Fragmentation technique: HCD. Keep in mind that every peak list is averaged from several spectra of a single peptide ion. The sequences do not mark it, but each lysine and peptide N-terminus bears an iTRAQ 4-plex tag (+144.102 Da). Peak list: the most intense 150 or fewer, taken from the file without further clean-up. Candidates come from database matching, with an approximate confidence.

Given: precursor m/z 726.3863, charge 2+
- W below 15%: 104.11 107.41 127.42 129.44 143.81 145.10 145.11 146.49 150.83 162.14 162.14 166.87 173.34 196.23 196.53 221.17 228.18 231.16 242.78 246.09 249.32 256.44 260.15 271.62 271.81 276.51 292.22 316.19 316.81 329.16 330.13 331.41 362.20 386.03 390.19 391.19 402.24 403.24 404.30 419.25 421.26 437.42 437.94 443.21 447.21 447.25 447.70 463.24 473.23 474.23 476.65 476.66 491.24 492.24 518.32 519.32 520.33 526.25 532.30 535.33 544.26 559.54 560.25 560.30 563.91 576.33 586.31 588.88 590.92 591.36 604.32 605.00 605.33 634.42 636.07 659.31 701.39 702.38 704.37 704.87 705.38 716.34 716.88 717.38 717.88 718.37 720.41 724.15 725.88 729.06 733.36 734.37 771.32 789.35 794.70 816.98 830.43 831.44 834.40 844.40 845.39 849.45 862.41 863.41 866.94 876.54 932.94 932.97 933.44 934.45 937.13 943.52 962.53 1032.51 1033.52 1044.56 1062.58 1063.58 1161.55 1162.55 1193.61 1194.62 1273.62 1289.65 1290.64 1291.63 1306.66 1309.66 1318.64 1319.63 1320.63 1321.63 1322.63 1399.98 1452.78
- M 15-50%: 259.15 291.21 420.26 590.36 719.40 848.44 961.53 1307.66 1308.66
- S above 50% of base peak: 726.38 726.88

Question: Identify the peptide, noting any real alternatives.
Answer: NMTLEEAVEK
How sure: 99%

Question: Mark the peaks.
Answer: y1 (291.21), y2 (420.26), y3 (519.32), y4 (590.36), y5 (719.40), y6 (848.44), y7 (961.53), y8 (1062.58), y9 (1193.61), b1 (259.15), b2 (390.19), b3 (491.24), b4 (604.32), b5 (733.36), b6 (862.41), b7 (933.44), b8 (1032.51), b9 (1161.55), y2-H2O (402.24), y5-H2O (701.39), y5-NH3 (702.38), y6-H2O (830.43), y7-H2O (943.52), y8-H2O (1044.56), b3-H2O (473.23), b4-H2O (586.31), b5-NH3 (716.34), b6-H2O (844.40), a1 (231.16), a2 (362.20), a3 (463.24), a4 (576.33), a6 (834.40), precursor-H2O^2 (717.38), precursor^2 (726.38), int. EEA (330.13), int. LEEA (443.21), intact tag (145.11), b1 iso1 (260.15), y1 iso1 (292.22), b2 iso1 (391.19), y2-H2O iso1 (403.24), y2 iso1 (421.26), b3-H2O iso1 (474.23), b3 iso1 (492.24), y3 iso1 (520.33), y4 iso1 (591.36), b4 iso1 (605.33), precursor-H2O^2 iso1 (717.88), precursor-H2O^2 iso2 (718.37), y5 iso1 (720.41), precursor^2 iso1 (726.88), b5 iso1 (734.37), y6-H2O iso1 (831.44), b6-H2O iso1 (845.39), y6 iso1 (849.45), b6 iso1 (863.41), b7 iso1 (934.45), y7 iso1 (962.53), b8 iso1 (1033.52), y8 iso1 (1063.58), b9 iso1 (1162.55), y9 iso1 (1194.62)

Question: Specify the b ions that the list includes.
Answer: b1, b2, b3, b4, b5, b6, b7, b8 and b9.

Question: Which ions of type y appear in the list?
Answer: y1, y2, y3, y4, y5, y6, y7, y8 and y9.